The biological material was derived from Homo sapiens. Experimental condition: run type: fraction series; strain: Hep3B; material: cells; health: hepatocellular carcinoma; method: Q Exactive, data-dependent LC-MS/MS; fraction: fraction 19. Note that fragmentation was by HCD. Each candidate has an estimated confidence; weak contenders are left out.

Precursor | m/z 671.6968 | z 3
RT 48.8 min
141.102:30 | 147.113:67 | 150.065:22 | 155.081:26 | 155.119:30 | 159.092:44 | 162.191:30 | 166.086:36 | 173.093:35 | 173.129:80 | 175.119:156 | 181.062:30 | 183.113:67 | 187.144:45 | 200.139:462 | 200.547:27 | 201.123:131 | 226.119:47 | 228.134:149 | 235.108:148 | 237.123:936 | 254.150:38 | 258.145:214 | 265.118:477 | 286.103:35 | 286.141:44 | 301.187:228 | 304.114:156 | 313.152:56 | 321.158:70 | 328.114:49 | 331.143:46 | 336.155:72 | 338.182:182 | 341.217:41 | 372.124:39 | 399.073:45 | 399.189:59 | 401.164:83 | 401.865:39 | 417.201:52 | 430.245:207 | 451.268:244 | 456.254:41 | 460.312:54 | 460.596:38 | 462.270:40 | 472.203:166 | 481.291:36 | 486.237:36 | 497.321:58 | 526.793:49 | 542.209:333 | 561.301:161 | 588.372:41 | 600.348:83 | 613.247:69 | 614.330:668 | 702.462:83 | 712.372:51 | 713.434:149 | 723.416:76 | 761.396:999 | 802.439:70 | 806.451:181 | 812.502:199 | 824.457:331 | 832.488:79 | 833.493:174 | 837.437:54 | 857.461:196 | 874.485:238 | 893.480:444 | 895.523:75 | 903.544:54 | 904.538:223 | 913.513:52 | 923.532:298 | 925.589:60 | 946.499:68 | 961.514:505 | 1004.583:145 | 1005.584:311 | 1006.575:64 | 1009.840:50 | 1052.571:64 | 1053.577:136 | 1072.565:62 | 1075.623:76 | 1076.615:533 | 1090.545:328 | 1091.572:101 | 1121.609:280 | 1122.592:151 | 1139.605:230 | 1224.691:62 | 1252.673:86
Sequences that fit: {"NLLRPETVESLFYLYR": "99%"}
Chemical formula: C94H145N23O26
Calculated mass: 2012.0731 Da
Mass error: -2.3 ppm
Cleavages seen: 13 of 15
Protein match: Endoplasmic reticulum mannosyl-oligosaccharide 1,2-alpha-mannosidase (MAN1B1, Q9UKM7)
Position in protein: 594-609
Neutral mass: 2012.069 Da
Annotated peaks: 173.129 (int(TV-CO)) | 175.119 (y1) | 183.113 (int(TV-H2O)) | 200.139 (a2) | 201.123 (int(TV)) | 228.134 (b2) | 321.158 (y2-NH3) | 338.182 (y2) | 341.217 (b3) | 417.201 (int(TVES)) | 451.268 (y3) | 462.270 (b8++) | 497.321 (b4) | 526.793 (b9++) | 561.301 (b10-H2O++) | 614.330 (y4) | 723.416 (b6) | 761.396 (y5) | 806.451 (b7-H2O) | 824.457 (b7) | 857.461 (y6-NH3) | 874.485 (y6) | 893.480 (y14++) | 923.532 (b8) | 961.514 (y7) | 1052.571 (b9) | 1090.545 (y8) | 1121.609 (b10-H2O) | 1122.592 (b10-NH3) | 1139.605 (b10) | 1224.691 (a11) | 1252.673 (b11)